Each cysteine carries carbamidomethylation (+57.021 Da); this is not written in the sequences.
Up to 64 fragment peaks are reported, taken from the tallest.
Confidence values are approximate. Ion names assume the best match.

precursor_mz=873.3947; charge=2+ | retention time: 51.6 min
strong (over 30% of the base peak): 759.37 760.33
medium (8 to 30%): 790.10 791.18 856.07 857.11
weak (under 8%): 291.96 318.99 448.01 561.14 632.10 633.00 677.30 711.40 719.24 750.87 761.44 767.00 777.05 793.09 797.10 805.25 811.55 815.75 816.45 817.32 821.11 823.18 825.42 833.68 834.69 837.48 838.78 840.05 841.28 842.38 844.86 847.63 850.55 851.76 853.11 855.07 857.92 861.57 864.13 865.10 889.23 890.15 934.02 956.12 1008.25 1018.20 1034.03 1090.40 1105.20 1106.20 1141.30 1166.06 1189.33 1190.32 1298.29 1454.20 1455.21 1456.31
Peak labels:
y3+: 318.99
y4+: 448.01
y5+: 561.14
y6+: 632.10
y8+: 790.10
y9+: 889.23
b2+: 291.96
b7+: 857.11
b8+: 956.12
b12+: 1298.29
b7-NH3+: 840.05
y6+ iso1: 633.00
y8+ iso1: 791.18
b7+ iso1: 857.92
Interpretation: YQSFDSEVGTAIEDGK [highly likely]
Modified residues: none | Elemental formula: C75H112N18O30 | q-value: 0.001

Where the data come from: Enzyme: trypsin. Fragmentation by CID. Fragments were measured at unit resolution, so match them within 0.5 m/z.